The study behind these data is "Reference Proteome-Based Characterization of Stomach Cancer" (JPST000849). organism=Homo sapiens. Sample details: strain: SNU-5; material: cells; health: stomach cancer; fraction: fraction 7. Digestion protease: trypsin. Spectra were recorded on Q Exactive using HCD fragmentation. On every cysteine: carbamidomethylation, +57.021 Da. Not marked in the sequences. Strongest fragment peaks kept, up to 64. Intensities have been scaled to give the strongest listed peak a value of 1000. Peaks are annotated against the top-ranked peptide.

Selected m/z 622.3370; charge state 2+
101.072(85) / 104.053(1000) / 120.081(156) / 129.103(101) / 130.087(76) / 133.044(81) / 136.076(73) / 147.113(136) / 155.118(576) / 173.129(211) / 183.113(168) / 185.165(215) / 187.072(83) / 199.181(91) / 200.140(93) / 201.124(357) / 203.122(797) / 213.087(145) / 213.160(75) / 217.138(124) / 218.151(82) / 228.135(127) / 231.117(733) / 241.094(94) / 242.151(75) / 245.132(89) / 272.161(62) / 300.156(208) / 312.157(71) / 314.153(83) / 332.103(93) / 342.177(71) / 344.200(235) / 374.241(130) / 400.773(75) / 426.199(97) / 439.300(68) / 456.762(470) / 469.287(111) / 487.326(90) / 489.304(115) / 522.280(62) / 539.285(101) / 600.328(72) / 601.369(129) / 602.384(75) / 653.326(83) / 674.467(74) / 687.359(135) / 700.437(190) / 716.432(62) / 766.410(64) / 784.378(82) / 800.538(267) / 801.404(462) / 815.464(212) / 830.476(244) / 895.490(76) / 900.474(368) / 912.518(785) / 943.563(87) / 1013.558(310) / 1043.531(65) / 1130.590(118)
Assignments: 104.05: M immonium | 203.12: a2+ | 231.12: b2+ | 801.40: y7+ | 900.47: y8+ | 1013.56: y9+ | 344.20: b3+ | 687.36: y6+ | 469.29: y4+ | 784.38: y7-NH3+ | 600.33: y5+
Rank 1: VMLVNSMNTVK[Label:13C(6)15N(2)]
Confidence: 95%
PTMs: a heavy SILAC label on K11 | Mass error: +3.1 ppm | Intensity explained: 36% | Cleavages seen: 6 of 10 | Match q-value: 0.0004 | Organism: Homo sapiens | Measured neutral mass: 1242.659 Da | Stretches of unproven order: V1-M2, N8-K11
Another precursor seems to contribute: ISMPDVNLNLK (2+, m/z 622.34): 147.11: y1+ | 201.12: b2+ | 374.24: y3+ | 487.33: y4+ | 601.37: y5+ | 700.44: y6+ | 815.46: y7+ | 912.52: y8+ | 1130.59: y10+